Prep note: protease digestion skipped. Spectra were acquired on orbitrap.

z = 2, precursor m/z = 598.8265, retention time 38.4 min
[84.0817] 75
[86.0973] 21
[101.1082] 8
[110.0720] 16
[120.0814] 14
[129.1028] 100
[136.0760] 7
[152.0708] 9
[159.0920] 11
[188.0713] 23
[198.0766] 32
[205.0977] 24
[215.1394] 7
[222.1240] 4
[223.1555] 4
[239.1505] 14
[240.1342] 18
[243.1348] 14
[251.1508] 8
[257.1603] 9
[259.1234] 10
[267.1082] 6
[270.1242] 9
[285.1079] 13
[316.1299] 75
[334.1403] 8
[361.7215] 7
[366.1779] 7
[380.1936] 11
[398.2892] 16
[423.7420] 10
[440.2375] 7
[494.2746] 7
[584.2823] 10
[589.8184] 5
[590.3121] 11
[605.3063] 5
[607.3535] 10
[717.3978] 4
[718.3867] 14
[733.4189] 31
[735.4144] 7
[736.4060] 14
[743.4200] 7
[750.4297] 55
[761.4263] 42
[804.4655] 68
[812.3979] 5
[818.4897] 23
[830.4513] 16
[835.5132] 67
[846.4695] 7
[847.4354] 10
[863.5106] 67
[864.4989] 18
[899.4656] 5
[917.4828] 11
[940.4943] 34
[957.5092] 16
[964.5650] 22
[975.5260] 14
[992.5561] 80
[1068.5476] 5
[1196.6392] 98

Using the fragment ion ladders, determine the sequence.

The precursor appears at m/z 598.8265 with charge 2+; its neutral mass is 1195.638 Da.

y series, C-terminal residue first, counted from water plus a proton (19.018):
y1 205.0977: +186.0799 = W
y2 334.1403: +129.0426 = E
y4 584.2823: +250.1420 = a gap consistent with H + L/I
y6 812.3979: +228.1156 = a gap consistent with D + L/I, or E + V
y7 940.4943: +128.0964 = K
y8 1068.5476: +128.0533 = Q
End of the y ladder to MH+: 128.10 = K

The b series goes from the N-terminus, and its starting value is a proton (1.007):
b2 257.1603: +256.1530 = a gap consistent with K + Q
b 750.4297: +493.2694 = a gap of unknown composition
b 863.5106: +113.0809 = L/I
b 992.5561: +129.0455 = E
Last b ion to whole peptide (MH+, less water): 186.08 = W

Joining the ladders at b 750.4297 and y 584.2823: 137.06 = H

That gives KQK<228.1156>HLEW; these steps do not settle the rest. Leu and Ile weigh the same, so both are written L.

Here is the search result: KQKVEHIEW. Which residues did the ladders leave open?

- VE: calculated 228.111, observed 228.1156
Whole peptide: calculated 1195.635 Da, measured 1195.638.

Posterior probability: 99%
Matched peaks: 1196.6392 -> p; 992.5561 -> b8; 316.1299 -> y2-H2O; 84.0817 -> immonium K-NH3; 863.5106 -> b7; 835.5132 -> a7; 750.4297 -> b6; 940.4943 -> y7; 205.0977 -> y1; 964.5650 -> a8; 86.0973 -> immonium L/I; 240.1342 -> b2-NH3; 110.0720 -> immonium H; 239.1505 -> b2-H2O; 975.5260 -> b8-NH3; 590.3121 -> p-NH3²⁺; 380.1936 -> int EHI; 159.0920 -> immonium W; 584.2823 -> y4; 423.7420 -> b7-NH3²⁺; 257.1603 -> b2; 334.1403 -> y2; 101.1082 -> a1; 494.2746 -> int KVEH; 366.1779 -> int VEH; 589.8184 -> p-H2O²⁺; 812.3979 -> y6; 1068.5476 -> y8